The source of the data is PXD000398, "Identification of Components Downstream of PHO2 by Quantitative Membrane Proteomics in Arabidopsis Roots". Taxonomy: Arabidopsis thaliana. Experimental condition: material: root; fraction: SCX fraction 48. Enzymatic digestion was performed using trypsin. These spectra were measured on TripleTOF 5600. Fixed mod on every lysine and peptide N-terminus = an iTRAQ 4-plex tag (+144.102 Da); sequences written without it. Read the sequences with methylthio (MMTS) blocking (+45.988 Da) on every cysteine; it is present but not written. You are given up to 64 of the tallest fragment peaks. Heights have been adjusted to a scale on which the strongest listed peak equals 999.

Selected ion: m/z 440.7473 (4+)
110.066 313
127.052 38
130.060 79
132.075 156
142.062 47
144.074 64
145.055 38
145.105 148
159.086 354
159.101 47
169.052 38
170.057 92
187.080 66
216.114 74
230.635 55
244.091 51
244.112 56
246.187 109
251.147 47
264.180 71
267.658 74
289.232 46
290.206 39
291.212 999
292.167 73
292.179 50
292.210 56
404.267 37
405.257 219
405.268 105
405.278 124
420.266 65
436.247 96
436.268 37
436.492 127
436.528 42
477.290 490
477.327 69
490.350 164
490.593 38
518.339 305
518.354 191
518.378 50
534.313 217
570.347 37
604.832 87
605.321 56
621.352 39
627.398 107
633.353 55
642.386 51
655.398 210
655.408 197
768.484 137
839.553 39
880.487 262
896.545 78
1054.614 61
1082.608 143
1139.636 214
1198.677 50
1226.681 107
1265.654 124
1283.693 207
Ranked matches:
1. FLLHLAGGEGSGWK [very high]
Mods: only the fixed ones
Calculated monoisotopic mass: 1758.9661 Da
Bond coverage: 12 of 13
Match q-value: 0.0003
Observed mass: 1758.960 Da
Order not shown by the fragments: G8-E9
Peaks accounted for:
y1 +K 291.212
y2 +W 477.290
y3 +G 534.313
y3++ 267.658
y4 +S 621.352
b1 +F 292.179
b2 +L 405.257
b3 +L 518.339
b4 +H 655.408
b5 +L 768.484
b6++ +A 420.266
b7 +G 896.545
b9 +GE 1082.608
b10 +G 1139.636
b11 +S 1226.681
b12 +G 1283.693
y2-NH3++ 230.635
b11-H2O++ 604.832
b12-H2O 1265.654
b12-H2O++ 633.353
a1 264.180
a3 490.350
a9 1054.614
precursor-H2O++++ 436.247
precursor-NH3++++ 436.492
precursor++ 880.487
GGE internal 244.091